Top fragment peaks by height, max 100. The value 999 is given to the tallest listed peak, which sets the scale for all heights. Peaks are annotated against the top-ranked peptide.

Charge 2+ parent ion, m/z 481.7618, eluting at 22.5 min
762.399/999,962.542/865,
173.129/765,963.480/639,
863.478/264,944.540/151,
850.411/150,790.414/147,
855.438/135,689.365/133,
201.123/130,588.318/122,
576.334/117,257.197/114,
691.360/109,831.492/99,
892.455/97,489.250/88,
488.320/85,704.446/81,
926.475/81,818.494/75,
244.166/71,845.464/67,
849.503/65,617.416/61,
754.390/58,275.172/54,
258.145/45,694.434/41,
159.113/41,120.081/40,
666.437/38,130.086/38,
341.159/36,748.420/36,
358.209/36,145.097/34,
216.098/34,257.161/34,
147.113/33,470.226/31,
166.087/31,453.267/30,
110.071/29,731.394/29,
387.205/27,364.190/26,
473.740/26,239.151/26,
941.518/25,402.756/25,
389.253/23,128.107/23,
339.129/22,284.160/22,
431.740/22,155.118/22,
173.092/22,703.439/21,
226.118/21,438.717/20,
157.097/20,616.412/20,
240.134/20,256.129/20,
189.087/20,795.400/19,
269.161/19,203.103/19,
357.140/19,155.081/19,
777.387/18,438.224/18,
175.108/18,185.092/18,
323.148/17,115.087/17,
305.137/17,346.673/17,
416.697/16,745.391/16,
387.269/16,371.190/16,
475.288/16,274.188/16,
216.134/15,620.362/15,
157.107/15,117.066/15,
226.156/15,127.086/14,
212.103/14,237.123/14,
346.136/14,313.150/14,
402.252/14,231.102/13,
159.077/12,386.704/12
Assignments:
y1 +K 147.113
y2 +Q 275.172
y4 +SI 475.288
y5 +T 576.334
y6 +D 691.360
y7 +A 762.399
b2 +TV 201.123
y1-NH3 130.086
y2-H2O 257.161
y2-NH3 258.145
b5-H2O 470.226
a2 173.129
a3 244.166
Candidates, best first:
1. TVADTSIQK (99%)
Molecular formula: C40H71N11O16 | Calculated mass: 961.5080 Da | Precursor error: +1.1 ppm | Explained intensity: 33% | Bonds covered: 6 of 8 | Precursor neutral mass: 961.509 Da | Residues whose order the peaks leave open: T1-V2, S6-I7
Likely interfering peptide: GSNSKTLRV, 2+, precursor 481.28. Ions: y2 274.188, b4 346.136, y3 387.269, y4 488.320, y5 616.412

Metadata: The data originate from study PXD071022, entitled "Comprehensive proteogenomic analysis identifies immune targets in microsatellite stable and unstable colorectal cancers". organism=Homo sapiens. Sample conditions: material: primary tumor tissue (colon); clinical group: gastrointestinal stromal tumor; extract: HLA class I peptides (W6/32 immunoprecipitation). The experiment did not involve protease digestion of the sample. The data come from Orbitrap Ascend.